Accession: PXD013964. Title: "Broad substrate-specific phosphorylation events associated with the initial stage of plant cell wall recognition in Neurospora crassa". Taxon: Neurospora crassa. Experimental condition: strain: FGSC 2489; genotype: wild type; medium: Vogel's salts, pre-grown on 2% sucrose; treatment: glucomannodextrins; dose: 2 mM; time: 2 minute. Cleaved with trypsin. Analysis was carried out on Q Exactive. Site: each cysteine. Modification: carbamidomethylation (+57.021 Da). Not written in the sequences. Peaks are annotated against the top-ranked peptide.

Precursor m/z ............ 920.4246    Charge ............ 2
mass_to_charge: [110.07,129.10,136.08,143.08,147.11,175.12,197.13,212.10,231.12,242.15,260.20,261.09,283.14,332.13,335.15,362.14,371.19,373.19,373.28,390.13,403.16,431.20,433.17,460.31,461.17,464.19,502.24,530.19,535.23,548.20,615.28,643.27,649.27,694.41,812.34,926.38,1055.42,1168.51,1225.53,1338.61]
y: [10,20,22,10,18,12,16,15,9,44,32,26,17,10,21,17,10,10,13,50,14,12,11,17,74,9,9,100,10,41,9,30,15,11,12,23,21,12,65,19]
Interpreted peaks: y1 +R (175.12); y2 +C (335.15); y3 +E (464.19); y4 +A (535.23); y5 +N (649.27); y6 +Y (812.34); y7 +N (926.38); y8 +E (1055.42); y9 +L (1168.51); y10 +G (1225.53); y11 +I (1338.61); b2 +AA (143.08); b3 +V (242.15); b4 +M (373.19); internal AVME (431.20); imm(Y) (136.08)
Suggested sequence: AAVMEIGLENYNAECR
Assignment confidence: very high
Mods: only the fixed ones
Elemental formula: C76H122N22O27S2
Calculated monoisotopic mass: 1838.8291 Da
Error: +3.0 ppm
Matched intensity: 35%
Protein match: Isoleucine--tRNA ligase, cytoplasmic (NCU03575, Q1K4T0)
Position in protein: 100-115
Protein's organism: Neurospora crassa
Precursor neutral mass: 1838.835 Da
Order taken from the database: none